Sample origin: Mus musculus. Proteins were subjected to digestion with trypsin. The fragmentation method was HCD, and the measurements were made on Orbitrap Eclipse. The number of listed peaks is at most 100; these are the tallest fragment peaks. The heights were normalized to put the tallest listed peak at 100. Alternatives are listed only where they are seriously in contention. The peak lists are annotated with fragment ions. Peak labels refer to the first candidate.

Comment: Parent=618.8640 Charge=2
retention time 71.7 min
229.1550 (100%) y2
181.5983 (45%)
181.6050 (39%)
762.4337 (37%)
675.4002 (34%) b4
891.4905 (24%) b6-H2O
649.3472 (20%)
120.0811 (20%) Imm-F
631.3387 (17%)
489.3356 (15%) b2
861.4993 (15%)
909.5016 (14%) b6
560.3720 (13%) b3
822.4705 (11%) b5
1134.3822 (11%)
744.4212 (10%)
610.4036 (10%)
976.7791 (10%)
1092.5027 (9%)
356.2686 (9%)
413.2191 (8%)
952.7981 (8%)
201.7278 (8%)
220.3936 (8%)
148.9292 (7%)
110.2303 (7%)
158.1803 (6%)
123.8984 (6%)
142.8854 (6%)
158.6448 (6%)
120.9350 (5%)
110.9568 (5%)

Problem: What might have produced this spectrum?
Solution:
#1 (tmtpro)-LAADFSVPL	very strong